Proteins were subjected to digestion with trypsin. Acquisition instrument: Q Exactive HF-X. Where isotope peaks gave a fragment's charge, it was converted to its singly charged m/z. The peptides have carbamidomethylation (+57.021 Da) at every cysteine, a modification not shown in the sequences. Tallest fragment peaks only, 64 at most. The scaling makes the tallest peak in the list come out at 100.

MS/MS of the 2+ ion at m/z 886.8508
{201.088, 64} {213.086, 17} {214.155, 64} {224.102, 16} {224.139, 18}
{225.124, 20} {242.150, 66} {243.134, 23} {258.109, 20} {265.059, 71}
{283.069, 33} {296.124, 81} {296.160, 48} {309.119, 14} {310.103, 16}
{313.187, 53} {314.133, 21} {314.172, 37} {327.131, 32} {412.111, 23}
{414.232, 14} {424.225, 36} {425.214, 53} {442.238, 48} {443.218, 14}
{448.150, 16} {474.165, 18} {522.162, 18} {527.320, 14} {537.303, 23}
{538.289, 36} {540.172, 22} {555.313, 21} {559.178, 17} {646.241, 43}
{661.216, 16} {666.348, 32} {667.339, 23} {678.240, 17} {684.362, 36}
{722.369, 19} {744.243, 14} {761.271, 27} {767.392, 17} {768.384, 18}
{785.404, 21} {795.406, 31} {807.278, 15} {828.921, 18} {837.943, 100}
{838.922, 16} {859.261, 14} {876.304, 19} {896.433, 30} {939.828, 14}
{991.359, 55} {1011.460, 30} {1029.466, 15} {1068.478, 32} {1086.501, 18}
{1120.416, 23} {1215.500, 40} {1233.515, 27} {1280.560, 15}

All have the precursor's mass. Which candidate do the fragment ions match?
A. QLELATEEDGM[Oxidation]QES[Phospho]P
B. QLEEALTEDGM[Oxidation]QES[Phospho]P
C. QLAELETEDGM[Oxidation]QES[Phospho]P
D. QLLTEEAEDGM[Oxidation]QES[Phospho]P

C, i.e. QLAELETEDGM[Oxidation]QES[Phospho]P. Matched ions (b and y): 11 for A, 11 for B, 14 for C and 10 for D.

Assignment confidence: 99%
Assignments: y2 = 283.069, y3 = 412.111, y4 = 540.172, y6 = 744.243, y7 = 859.261, b2 = 242.150, b3 = 313.187, b4 = 442.238, b5 = 555.313, b6 = 684.362, b7 = 785.404, b9 = 1029.466, b10 = 1086.501, b11 = 1233.515, y2-H2O = 265.059, y3-H3PO4 = 314.133, y4-H2O = 522.162, y6-H3PO4 = 646.241, y7-H3PO4 = 761.271, y9-H3PO4 = 991.359, y10-H3PO4 = 1120.416, b2-H2O = 224.139, b2-NH3 = 225.124, b3-NH3 = 296.160, b4-H2O = 424.225, b4-NH3 = 425.214, b5-H2O = 537.303, b5-NH3 = 538.289, b6-H2O = 666.348, b6-NH3 = 667.339, b7-H2O = 767.392, b7-NH3 = 768.384, b8-H2O = 896.433, b9-H2O = 1011.460, b10-H2O = 1068.478, b11-H2O = 1215.500, a2 = 214.155, a4 = 414.232, a5 = 527.320, internal-AE = 201.088, internal-EL = 243.134, internal-QE = 258.109, internal-LAE = 314.172, internal-AELE = 443.218, internal-DGM[Oxidation]Q = 448.150